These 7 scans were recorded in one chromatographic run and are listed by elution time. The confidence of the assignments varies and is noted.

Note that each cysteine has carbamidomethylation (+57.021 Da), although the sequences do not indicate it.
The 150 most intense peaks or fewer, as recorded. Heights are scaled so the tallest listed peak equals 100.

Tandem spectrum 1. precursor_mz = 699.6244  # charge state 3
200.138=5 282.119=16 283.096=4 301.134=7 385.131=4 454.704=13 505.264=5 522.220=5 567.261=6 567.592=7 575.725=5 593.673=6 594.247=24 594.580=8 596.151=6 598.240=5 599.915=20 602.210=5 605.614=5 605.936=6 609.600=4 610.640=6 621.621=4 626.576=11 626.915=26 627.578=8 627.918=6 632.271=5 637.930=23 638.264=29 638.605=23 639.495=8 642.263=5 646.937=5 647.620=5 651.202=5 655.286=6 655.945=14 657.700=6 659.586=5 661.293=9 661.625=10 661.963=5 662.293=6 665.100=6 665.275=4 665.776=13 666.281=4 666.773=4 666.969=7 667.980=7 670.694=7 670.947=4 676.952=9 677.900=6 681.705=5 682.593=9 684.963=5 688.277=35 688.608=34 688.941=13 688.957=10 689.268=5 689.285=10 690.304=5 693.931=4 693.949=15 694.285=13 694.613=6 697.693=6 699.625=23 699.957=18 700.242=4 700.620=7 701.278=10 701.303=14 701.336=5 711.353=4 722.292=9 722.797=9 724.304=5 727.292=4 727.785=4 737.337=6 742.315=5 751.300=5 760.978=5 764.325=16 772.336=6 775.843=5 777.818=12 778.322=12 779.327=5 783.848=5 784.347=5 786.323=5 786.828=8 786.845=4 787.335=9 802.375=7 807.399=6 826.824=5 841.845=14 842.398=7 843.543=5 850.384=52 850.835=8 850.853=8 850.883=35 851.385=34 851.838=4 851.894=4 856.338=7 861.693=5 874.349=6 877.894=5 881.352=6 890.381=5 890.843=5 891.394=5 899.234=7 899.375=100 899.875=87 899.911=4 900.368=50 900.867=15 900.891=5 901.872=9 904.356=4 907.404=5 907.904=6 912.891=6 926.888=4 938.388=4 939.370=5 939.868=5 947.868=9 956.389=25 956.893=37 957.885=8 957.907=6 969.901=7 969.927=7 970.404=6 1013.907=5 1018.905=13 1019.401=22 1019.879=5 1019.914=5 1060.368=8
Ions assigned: 764.325 y6+, 1060.368 y8+, 665.275 y10++, 722.292 y11++, 786.323 y12++, 850.853 y13++, 899.375 y14++, 599.915 y14+++, 956.389 y15++, 637.930 y15+++, 200.138 y2-H2O+, 737.337 y12-H3PO4++, 777.818 y12-NH3++, 841.845 y13-H2O++, 850.384 y14-H3PO4++, 890.381 y14-H2O++, 947.868 y15-NH3++, 282.119 b3-H2O+, 751.300 b7-NH3+, 907.404 b8-NH3+, 594.247 b10-NH3++, 891.394 b15-H3PO4++, 926.888 b16-H3PO4++, 666.969 parent-H3PO4+++, 693.949 parent-NH3+++, 699.625 parent+++, 638.264 y15+++ 13C, 638.605 y15+++ 13C2, 694.285 parent-NH3+++ 13C, 694.613 parent-NH3+++ 13C2, 699.957 parent+++ 13C, 722.797 y11++ 13C, 778.322 y12-NH3++ 13C, 786.828 y12++ 13C, 787.335 y12++ 13C2, 850.883 y14-H3PO4++ 13C, 851.385 y14-H3PO4++ 13C2, 851.894 y14-H3PO4++ 13C3, 899.875 y14++ 13C, 956.893 y15++ 13C
Candidate: ANNPEQNRLS(ph)ECEEQAK
Certainty: confident, 99%

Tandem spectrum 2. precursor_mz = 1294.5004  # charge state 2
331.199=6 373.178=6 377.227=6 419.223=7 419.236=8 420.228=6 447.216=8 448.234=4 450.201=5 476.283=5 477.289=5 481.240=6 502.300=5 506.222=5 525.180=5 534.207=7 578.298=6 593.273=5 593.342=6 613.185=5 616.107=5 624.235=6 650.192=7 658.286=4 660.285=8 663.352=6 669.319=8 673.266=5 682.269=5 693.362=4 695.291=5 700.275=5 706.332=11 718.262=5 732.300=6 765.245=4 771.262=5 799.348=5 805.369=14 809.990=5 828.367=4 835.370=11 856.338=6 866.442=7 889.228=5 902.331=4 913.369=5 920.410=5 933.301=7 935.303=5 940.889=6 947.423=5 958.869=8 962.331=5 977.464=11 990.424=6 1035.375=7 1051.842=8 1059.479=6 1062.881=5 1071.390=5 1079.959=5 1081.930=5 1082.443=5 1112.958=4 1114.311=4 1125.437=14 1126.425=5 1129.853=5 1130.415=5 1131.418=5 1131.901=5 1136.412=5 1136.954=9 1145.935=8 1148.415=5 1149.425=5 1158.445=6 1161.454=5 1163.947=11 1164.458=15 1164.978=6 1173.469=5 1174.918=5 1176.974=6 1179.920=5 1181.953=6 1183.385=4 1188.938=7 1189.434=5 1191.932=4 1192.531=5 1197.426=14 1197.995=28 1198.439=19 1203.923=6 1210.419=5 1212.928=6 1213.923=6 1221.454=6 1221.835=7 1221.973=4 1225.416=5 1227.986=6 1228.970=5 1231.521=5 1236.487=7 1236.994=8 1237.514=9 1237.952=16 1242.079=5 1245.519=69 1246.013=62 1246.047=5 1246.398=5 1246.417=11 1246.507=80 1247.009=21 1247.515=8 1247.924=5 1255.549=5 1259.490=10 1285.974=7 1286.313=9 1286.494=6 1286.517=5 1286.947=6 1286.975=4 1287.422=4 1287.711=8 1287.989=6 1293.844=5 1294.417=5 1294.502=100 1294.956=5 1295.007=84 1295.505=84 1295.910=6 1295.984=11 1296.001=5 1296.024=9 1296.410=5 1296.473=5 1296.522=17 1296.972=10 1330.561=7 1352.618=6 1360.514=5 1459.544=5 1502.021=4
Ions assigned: 706.332 y6+, 835.370 y7+, 1071.390 y18++, 447.216 b4+, 805.369 b7+, 920.410 b8+, 1221.454 b21++, 1059.479 y9-H2O+, 1062.881 y18-NH3++, 1126.425 b10-H2O+, 1161.454 b11-H3PO4+, 1148.415 b20-H2O++, 1212.928 b21-NH3++, 419.223 a4+, 1245.519 parent-H3PO4++, 1285.974 parent-NH3++, 1294.502 parent++, 1246.013 parent-H3PO4++ 13C, 1295.007 parent++ 13C, 1295.505 parent++ 13C2, 1296.001 parent++ 13C3
Candidate: FDALKDDDS(ph)GDHDQNEENSTQK
Certainty: probable, 90%

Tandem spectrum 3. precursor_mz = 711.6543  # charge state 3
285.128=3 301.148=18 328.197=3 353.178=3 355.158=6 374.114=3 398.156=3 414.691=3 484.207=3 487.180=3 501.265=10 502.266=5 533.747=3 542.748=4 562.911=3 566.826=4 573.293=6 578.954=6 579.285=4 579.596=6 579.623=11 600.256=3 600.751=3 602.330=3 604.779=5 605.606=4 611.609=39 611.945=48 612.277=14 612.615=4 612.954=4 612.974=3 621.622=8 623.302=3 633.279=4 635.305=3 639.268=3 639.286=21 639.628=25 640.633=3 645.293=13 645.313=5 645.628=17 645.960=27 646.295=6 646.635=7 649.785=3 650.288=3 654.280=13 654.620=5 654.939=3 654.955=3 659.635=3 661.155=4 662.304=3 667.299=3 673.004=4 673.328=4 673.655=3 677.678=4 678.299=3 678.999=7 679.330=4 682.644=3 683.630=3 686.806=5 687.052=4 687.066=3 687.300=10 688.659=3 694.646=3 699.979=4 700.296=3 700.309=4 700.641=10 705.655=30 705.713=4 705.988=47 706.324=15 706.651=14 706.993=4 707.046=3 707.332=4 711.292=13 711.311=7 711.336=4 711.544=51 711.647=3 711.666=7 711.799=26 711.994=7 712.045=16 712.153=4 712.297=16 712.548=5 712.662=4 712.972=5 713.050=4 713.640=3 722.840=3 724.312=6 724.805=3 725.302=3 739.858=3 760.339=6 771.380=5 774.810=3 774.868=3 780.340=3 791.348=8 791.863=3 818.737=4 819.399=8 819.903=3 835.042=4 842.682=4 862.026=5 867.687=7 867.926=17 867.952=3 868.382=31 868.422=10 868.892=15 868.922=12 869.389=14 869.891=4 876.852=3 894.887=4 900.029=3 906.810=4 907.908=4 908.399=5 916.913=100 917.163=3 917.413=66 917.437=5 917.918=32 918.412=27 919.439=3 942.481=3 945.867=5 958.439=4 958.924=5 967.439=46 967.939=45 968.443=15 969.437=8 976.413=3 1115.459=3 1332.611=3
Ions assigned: 501.265 y4+, 791.348 y14++, 868.382 y16++, 916.913 y17++, 611.609 y17+++, 967.439 y18++, 645.293 y18+++, 301.148 b3+, 819.399 y16-H3PO4++, 867.926 y17-H3PO4++, 907.908 y17-H2O++, 958.439 y18-H2O++, 958.924 y18-NH3++, 919.439 b10-NH3+, 678.999 parent-H3PO4+++, 705.655 parent-H2O+++, 705.988 parent-NH3+++, 353.178 internal TPPG, 355.158 internal PQE, 502.266 y4+ 13C, 611.945 y17+++ 13C, 612.277 y17+++ 13C2, 612.615 y17+++ 13C3, 645.628 y18+++ 13C, 645.960 y18+++ 13C2, 646.295 y18+++ 13C3, 679.330 parent-H3PO4+++ 13C, 706.324 parent-NH3+++ 13C, 819.903 y16-H3PO4++ 13C, 868.422 y17-H3PO4++ 13C, 868.922 y17-H3PO4++ 13C2, 917.413 y17++ 13C, 917.918 y17++ 13C2, 918.412 y17++ 13C3, 967.939 y18++ 13C, 968.443 y18++ 13C2
Candidate: AQTPPGPSLSGSKS(ph)PCPQEK
Certainty: likely, 80%
Next best: AQTPPGPSLSGS(ph)KSPCPQEK, unlikely, 5%; none of these, unlikely, 15%

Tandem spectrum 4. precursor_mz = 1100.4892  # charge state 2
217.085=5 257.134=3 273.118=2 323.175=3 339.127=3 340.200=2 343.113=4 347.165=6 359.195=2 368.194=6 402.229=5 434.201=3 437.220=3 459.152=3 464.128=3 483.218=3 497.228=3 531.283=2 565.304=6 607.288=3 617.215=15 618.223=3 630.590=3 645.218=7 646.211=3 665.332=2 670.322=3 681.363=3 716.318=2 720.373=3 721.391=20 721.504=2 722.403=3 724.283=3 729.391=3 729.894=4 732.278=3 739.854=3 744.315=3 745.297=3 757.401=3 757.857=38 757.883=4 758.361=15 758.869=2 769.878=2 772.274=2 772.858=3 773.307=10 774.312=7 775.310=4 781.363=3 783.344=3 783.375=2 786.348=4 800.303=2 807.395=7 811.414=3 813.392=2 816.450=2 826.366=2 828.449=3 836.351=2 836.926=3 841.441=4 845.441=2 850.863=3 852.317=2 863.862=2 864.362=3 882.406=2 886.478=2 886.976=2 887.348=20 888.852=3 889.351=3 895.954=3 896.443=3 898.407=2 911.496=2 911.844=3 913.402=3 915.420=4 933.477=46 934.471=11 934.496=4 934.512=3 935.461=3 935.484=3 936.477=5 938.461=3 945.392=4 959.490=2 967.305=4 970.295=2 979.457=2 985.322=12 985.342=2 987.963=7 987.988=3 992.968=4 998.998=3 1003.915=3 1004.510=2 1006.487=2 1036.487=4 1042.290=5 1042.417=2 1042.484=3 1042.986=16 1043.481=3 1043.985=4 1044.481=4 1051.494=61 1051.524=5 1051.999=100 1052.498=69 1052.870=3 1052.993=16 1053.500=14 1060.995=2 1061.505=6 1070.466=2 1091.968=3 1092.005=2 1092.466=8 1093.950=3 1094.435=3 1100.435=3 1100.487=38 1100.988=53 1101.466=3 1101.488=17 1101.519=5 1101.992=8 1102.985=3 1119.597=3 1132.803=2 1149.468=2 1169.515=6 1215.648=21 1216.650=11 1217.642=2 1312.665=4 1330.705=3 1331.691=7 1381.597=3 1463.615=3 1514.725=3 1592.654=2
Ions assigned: 565.304 y4+, 721.391 y6+, 933.477 y8+, 531.283 y9++, 1215.648 y11+, 665.332 y12++, 729.391 y13++, 985.322 b8+, 1312.665 y12-NH3+, 720.373 y13-H2O++, 845.441 y15-H3PO4++, 938.461 y17-H3PO4++, 645.218 b6-H3PO4+, 773.307 b7-H3PO4+, 887.348 b8-H3PO4+, 967.305 b8-H2O+, 1169.515 b11-H3PO4+, 1381.597 b13-H3PO4+, 826.366 b16-H3PO4++, 1051.494 parent-H3PO4++, 1091.968 parent-NH3++, 1100.487 parent++, 434.201 internal GVNY, 483.218 internal PDGVN, 729.894 y13++ 13C, 774.312 b7-H3PO4+ 13C, 775.310 b7-H3PO4+ 13C2, 1051.999 parent-H3PO4++ 13C, 1052.498 parent-H3PO4++ 13C2, 1052.993 parent-H3PO4++ 13C3, 1100.988 parent++ 13C, 1101.488 parent++ 13C2, 1101.992 parent++ 13C3, 1216.650 y11+ 13C
Candidate: (pyro)-QDGES(ph)YKNPGKPDGVNYIR
Certainty: probable, 90%

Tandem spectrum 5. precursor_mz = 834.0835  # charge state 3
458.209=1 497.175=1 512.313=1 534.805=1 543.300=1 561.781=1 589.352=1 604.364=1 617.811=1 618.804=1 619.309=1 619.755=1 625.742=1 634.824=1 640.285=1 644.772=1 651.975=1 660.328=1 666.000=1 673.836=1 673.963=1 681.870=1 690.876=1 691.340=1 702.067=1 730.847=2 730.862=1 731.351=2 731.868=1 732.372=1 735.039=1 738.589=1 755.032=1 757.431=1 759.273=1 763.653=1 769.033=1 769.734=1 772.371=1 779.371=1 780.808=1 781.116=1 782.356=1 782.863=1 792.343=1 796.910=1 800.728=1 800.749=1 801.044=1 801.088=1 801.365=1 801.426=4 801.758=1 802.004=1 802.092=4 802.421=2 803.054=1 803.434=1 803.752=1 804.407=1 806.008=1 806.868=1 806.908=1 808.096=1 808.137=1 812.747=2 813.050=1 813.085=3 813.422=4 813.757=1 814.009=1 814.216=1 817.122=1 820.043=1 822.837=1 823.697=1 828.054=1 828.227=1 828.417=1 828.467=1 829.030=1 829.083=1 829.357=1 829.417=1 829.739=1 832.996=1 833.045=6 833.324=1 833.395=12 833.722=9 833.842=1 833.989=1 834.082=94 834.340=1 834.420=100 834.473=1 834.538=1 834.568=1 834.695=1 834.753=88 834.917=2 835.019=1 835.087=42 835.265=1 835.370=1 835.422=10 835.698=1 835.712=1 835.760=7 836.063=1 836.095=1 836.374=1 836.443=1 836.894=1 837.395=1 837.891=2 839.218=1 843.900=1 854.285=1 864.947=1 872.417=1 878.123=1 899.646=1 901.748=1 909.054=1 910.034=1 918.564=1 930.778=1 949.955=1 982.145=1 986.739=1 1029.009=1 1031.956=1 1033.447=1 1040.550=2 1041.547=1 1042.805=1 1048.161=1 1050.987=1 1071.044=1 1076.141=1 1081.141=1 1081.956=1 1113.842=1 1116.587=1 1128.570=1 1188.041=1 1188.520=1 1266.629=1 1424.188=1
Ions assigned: 828.467 y8+, 1040.550 y10+, 1266.629 y12+, 872.417 y16++, 1071.044 y19++, 757.431 b6+, 617.811 b10++, 730.862 b12++, 779.371 b13++, 836.894 b14++, 681.870 b12-H3PO4++, 864.947 b16-H3PO4++, 801.426 parent-H3PO4+++, 828.417 parent-NH3+++, 834.082 parent+++, 801.758 parent-H3PO4+++ 13C, 834.420 parent+++ 13C, 1041.547 y10+ 13C
Candidate: M(ox)VIQLRPGRS(ph)PEPDGPAPAFLR
Certainty: probable, 90%

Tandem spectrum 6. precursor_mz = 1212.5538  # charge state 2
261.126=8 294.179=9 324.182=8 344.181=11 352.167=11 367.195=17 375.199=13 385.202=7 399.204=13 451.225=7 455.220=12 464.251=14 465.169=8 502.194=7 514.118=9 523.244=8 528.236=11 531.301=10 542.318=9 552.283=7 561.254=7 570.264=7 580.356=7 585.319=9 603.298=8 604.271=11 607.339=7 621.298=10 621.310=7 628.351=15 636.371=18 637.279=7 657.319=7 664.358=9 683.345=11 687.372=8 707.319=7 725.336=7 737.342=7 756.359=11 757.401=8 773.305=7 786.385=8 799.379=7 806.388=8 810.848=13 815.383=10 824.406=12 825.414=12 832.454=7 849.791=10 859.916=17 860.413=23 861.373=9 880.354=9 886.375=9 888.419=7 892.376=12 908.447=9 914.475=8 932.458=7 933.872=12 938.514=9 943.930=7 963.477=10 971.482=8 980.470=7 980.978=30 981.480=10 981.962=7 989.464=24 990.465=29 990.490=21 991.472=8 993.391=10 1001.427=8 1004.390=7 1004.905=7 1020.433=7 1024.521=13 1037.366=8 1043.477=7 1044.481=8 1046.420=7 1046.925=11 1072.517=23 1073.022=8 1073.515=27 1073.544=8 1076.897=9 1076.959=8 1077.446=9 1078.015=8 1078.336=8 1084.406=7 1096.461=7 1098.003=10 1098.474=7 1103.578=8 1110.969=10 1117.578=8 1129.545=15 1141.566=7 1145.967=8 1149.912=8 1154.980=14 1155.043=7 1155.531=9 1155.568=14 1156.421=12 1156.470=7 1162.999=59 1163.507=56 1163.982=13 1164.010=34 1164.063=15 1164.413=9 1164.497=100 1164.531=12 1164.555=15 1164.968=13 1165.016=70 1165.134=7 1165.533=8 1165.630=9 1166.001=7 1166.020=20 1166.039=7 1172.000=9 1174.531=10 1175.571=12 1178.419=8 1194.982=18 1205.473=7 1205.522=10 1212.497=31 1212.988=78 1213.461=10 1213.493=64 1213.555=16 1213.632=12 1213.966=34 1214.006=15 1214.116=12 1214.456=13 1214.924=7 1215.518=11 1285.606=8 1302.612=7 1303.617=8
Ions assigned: 375.199 y3+, 932.458 y8+, 989.464 y9+, 1174.531 y11+, 1302.612 y12+, 888.419 y17++, 980.470 y19++, 1072.517 y21++, 465.169 b4+, 1285.606 y12-NH3+, 971.482 y19-H2O++, 367.195 b4-H3PO4+, 464.251 b5-H3PO4+, 664.358 b7-H3PO4+, 1024.521 b11-H3PO4+, 990.465 y9+ 13C, 991.472 y9+ 13C2, 1073.022 y21++ 13C, 1303.617 y12+ 13C
Candidate: S(ph)LPSPSLSSSVQGQGPVTMEAER
Certainty: likely, 80%
Next best: SLPS(ph)PSLSSSVQGQGPVTMEAER, unlikely, 10%

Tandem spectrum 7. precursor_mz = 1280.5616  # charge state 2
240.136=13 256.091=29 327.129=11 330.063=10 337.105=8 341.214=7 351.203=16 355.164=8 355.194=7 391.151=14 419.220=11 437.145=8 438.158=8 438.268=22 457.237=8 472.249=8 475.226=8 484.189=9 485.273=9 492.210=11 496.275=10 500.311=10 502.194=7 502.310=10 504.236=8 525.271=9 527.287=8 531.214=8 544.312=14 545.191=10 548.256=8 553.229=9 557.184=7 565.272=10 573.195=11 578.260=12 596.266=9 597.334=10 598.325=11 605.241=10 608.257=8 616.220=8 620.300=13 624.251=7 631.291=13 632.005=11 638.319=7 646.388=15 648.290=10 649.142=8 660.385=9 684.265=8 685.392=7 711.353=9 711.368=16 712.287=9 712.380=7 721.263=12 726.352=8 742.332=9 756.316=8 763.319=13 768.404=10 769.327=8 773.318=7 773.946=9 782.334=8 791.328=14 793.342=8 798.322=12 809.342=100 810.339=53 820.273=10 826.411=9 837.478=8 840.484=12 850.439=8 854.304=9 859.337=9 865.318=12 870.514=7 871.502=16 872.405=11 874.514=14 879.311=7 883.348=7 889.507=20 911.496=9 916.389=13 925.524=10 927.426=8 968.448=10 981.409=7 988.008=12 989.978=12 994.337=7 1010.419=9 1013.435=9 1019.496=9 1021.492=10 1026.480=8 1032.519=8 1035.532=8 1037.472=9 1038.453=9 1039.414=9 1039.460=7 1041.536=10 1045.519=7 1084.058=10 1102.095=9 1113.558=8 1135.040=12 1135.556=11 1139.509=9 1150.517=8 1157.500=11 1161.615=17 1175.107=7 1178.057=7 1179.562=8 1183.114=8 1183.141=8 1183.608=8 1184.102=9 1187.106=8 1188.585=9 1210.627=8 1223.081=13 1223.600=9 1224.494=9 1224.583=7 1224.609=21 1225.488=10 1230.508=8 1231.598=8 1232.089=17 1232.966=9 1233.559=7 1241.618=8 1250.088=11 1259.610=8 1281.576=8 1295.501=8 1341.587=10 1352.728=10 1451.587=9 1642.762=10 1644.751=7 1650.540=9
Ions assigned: 712.287 y6+, 809.342 y7+, 1037.472 y9+, 1150.517 y10+, 648.290 b6+, 763.319 b7+, 1224.494 b11+, 355.194 y3-H2O+, 527.287 y5-H3PO4+, 711.368 y7-H3PO4+, 791.328 y7-H2O+, 1231.598 y11-H2O+, 256.091 b3-H2O+, 355.164 b4-H2O+, 620.300 a6+, 810.339 y7+ 13C, 1225.488 b11+ 13C
Candidate: DASVFQDESNMSVLDIPSAT(ph)PEK
Certainty: likely, 80%
Next best: DASVFQDESNMSVLDIPS(ph)ATPEK, unlikely, 10%

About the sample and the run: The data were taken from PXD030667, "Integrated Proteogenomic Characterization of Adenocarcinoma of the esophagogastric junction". Source organism: Homo sapiens. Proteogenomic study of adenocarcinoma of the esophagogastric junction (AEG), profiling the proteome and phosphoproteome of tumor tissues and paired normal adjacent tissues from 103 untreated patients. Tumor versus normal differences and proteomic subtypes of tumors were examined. The proteins were cleaved with trypsin. MS/MS acquired on autoflex.